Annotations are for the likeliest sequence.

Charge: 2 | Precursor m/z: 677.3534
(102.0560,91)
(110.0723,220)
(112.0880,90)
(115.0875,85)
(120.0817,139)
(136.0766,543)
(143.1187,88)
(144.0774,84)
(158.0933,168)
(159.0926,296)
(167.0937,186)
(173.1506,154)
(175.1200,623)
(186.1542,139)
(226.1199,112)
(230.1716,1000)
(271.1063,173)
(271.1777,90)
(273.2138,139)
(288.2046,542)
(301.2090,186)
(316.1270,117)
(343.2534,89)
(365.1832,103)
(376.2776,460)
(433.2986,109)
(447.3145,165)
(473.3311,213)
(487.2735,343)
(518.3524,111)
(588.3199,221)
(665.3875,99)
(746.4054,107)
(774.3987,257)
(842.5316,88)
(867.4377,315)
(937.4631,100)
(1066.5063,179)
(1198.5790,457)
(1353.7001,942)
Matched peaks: {"175.1200": "y1+ +R", "288.2046": "y2+ +I", "867.4377": "y6+", "301.2090": "b1+ +(tmt)-A", "487.2735": "b3+ +AD", "588.3199": "b4+ +T", "774.3987": "b5+ +W", "937.4631": "b6+ +Y", "1066.5063": "b7+ +E", "158.0933": "y1-NH3+", "271.1777": "y2-NH3+", "273.2138": "a1+", "746.4054": "a5+", "1353.7001": "parent+", "102.0560": "Imm-E", "112.0880": "Imm-R-NH3", "136.0766": "Imm-Y", "159.0926": "Imm-W", "230.1716": "whole tag"}
Assignment: (tmt)-AADTWYEIR
Probability: 0.99
Other contenders: nothing close
PTMs: a TMT 6/10/11-plex tag on the N-terminus
Calculated mass: 1352.6928 Da
Backbone bonds with an ion: 7 of 8
Protein: DUF4115 domain-containing protein (H16_A2365, Q0K961)
Measured neutral mass: 1352.692 Da
Stretches of unproven order: A2-D3

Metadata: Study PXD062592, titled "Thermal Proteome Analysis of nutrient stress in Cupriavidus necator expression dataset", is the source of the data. The sample analysed here came from Cupriavidus necator H16. Recorded for this sample: strain: H16; material: cells. The peptides come from proteins digested with trypsin. Mass spectrometer used: Q Exactive. Processing: isotope clusters collapsed and converted to charge 1; other peaks left as measured.